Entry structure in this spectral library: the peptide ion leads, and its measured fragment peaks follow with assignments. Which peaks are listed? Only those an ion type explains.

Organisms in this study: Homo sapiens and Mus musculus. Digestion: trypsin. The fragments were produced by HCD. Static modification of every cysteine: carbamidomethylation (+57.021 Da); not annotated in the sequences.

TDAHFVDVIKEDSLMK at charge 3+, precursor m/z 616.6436
110.071	17	imm(H)
120.081	16	imm(F)
129.102	100	y1-H2O
130.086	23	y1-NH3
147.113	42	y1
189.087	5	a2
217.082	11	b2
278.154	7	y2
397.183	4	a4
425.174	6	b4
425.723	4	y7^2
478.268	6	y4
531.790	4	y9^2
544.620	7	y14^3
593.294	5	y5
643.315	4	a6
671.314	4	b6
704.330	8	y6-H2O
712.374	11	y12^2
722.341	17	y6
780.907	5	y13^2
786.342	18	b7
832.412	11	y7-H2O
842.399	4	b15-H2O^2
850.433	18	y7
885.417	14	b8
963.507	6	y8
998.491	10	b9
1177.602	3	y10
1423.762	4	y12
Confidence in the match: 99%

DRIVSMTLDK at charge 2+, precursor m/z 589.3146
129.102	100	y1-H2O
130.086	26	y1-NH3
147.113	46	y1
244.130	9	y2-H2O
245.112	4	y2-NH3
255.108	5	b2-NH3
262.139	24	y2
375.223	4	y3
531.804	18	y9^2
580.310	11	prec-H2O^2
580.803	7	prec-NH3^2
702.361	15	b6
785.400	9	b7-H2O
793.412	5	y7
803.407	25	b7
888.498	12	a8
898.472	4	b8-H2O
916.489	23	b8
1031.514	32	b9
Confidence in the match: 99%

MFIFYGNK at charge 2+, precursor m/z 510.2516
120.081	25	imm(F)
129.102	20	y1-H2O
130.086	4	y1-NH3
136.076	8	imm(Y)
147.113	8	y1
221.092	1	int YG
243.146	1	y2-H2O
244.129	4	y2-NH3
251.121	100	a2
261.158	21	y2
279.116	34	b2
283.142	11	int FY-CO
301.150	3	y3-NH3
311.139	5	int FY
318.177	24	y3
335.135	3	int YGN
368.160	3	int FYG
392.199	4	b3
408.228	4	int FIF
424.222	1	int IFY
463.229	1	y4-H2O
464.214	4	y4-NH3
481.240	35	y4
611.282	3	y5-NH3
628.308	49	y5
724.362	2	y6-NH3
741.393	53	y6
871.440	1	y7-NH3
888.461	28	y7
Confidence in the match: 99%

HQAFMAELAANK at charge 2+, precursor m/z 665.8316
110.071	100	imm(H)
120.081	3	imm(F)
129.102	37	y1-H2O
130.086	8	y1-NH3
147.113	17	y1
157.133	4	int LA-CO
172.108	2	int QA-CO
185.128	5	int LA
186.087	2	int AN
200.103	3	int QA
201.087	2	int AE
243.145	2	y2-H2O
244.129	11	y2-NH3
248.114	7	b2-H2O
249.098	25	b2-NH3
261.156	27	y2
266.124	53	b2
314.171	3	int AEL
315.166	4	y3-NH3
319.150	11	b3-H2O
332.192	18	y3
337.161	10	b3
347.170	3	int QAF
350.152	2	int AFM
403.229	14	y4
408.179	6	b7^2
421.192	2	int AFMA
464.721	6	b8^2
484.231	7	b4
516.318	11	y5
587.279	3	a5
588.297	8	y11-H2O^2
615.271	7	b5
645.359	7	y6
656.828	4	prec-H2O^2
657.322	6	prec-NH3^2
686.309	9	b6
716.395	11	y7
815.349	36	b7
847.434	12	y8
900.438	3	a8
910.421	2	b8-H2O
928.433	16	b8
971.478	2	a9
977.474	2	y9-NH3
982.453	2	b9-NH3
994.499	17	y9
999.471	18	b9
1042.518	2	a10
1048.515	3	y10-NH3
1065.539	48	y10
1070.508	11	b10
1175.585	2	y11-H2O
1176.576	8	y11-NH3
1184.553	4	b11
1185.547	5	b11 13C
1193.599	18	y11
Confidence in the match: 99%

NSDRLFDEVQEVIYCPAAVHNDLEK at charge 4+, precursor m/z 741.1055
110.071	33	imm(H)
120.081	89	imm(F)
129.102	53	y1-H2O
130.087	15	y1-NH3
136.076	100	imm(Y)
147.113	32	y1
242.152	11	int AAV
357.179	13	int EVQ
489.223	11	b8^2
547.281	18	y10^2
627.305	19	y11^2
667.318	11	b11^2
708.833	15	y12^2
755.371	16	y6
765.377	18	y13^2
848.392	20	b7
854.440	11	y7
925.483	14	y8
977.435	45	b8
979.480	11	y9-NH3
1076.498	34	b9
1093.560	55	y10
1253.619	14	y11
1416.685	10	y12
Confidence in the match: 99%